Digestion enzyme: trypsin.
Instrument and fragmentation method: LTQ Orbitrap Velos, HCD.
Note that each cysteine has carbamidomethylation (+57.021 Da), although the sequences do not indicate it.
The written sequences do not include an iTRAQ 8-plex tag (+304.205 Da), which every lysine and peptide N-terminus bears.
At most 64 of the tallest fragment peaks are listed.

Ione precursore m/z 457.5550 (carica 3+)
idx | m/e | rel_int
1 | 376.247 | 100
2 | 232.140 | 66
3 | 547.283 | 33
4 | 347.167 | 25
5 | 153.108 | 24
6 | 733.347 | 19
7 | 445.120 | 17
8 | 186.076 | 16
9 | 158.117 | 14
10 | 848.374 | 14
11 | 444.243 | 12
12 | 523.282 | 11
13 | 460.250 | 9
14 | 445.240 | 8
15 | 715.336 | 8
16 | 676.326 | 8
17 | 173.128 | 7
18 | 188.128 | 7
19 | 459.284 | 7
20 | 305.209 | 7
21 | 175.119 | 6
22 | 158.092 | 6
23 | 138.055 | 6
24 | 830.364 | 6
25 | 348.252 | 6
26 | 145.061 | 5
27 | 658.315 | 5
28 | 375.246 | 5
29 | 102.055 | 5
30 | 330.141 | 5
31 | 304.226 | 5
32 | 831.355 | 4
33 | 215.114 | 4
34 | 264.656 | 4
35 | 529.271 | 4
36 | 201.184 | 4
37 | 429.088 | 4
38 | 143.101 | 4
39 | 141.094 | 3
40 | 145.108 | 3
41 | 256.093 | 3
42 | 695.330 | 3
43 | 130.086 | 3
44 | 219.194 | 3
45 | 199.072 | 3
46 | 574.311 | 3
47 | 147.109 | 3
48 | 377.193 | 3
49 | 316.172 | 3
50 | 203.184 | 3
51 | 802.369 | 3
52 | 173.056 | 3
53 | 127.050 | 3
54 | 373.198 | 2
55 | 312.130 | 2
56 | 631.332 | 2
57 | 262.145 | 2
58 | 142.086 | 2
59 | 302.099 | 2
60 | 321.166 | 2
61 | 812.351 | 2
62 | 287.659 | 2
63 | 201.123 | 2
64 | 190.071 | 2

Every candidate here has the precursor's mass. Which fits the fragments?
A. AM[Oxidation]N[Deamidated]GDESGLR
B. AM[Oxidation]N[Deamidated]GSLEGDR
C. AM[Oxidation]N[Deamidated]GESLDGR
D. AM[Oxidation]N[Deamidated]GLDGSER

Answer: C
b and y ion matches: 7 for A, 8 for B, 11 for C and 7 for D.

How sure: 0.99
Peak annotations: 102.055: immonium E, 145.061: internal N[Deamidated]G-28, 158.092: y1-17, 173.056: internal N[Deamidated]G, 173.128: internal SL-28, 175.119: y1, 201.123: internal SL, 215.114: y2-17, 232.140: y2, 302.099: internal N[Deamidated]GE, 305.209: whole tag, 330.141: y3-17, 347.167: y3, 348.252: a1, 376.247: b1, 459.284: b2-64, 460.250: y4, 523.282: b2, 529.271: y5-18, 547.283: y5, 574.311: b3-64, 631.332: b4-64, 658.315: y6-18, 676.326: y6, 695.330: b4, 715.336: y7-18, 733.347: y7, 830.364: y8-18, 831.355: y8-17, 848.374: y8